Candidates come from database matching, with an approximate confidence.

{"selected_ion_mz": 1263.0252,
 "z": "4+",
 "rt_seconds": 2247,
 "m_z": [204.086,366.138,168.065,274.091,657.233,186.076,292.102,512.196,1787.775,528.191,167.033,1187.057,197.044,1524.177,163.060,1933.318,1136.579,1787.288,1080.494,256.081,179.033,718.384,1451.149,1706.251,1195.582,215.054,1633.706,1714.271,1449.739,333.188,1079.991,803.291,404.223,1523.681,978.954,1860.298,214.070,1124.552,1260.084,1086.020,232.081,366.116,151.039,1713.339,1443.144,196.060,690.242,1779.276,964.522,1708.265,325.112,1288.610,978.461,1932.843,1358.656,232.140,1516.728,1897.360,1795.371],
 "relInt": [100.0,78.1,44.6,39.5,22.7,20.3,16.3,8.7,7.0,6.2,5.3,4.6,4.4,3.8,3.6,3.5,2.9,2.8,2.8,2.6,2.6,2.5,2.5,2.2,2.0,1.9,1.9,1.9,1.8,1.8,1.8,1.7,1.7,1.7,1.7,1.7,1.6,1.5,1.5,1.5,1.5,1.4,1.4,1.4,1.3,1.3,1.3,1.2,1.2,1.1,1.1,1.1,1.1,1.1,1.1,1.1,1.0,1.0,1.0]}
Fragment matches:
232.140  y2
333.188  y3
404.223  y4
718.384  y7
964.522  y9
1124.552  y10
1195.582  y11
1358.656  y12
1516.728  y14
978.461  y18^2+
168.065  HexNAc-2H2O
186.076  HexNAc-H2O
204.086  HexNAc
274.091  NeuAc-H2O
292.102  NeuAc
366.138  HexHexNAc
512.196  HexHexNAcFuc
528.191  Hex2HexNAc
657.233  HexHexNAcNeuAc
1187.057  Y1^2+
1260.084  Y1+Fuc^2+
1288.610  Y2^2+
978.954  y18^2+ 13C
First choice: ITPNNN[Glycan:HexNAc5Hex7Fuc1NeuAc2]GTYAC[Carbamidomethyl]FVSNLATGR isolated at M+1
Conf.: high
Not ruled out: none found
Modified residues: an N-glycan of composition HexNAc5Hex7Fuc1NeuAc2 on N6 and carbamidomethylation on C11; Theoretical neutral mass: 5047.0427 Da; Explained intensity: 82%; Measured neutral mass: 5048.072 Da (M+1 peak); Stretches of unproven order: I1-T2, P3-N6, G7-T8, F12-V13, S14-L16, G19-R20

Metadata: enzyme=trypsin. For these spectra the fragmentation method was HCD.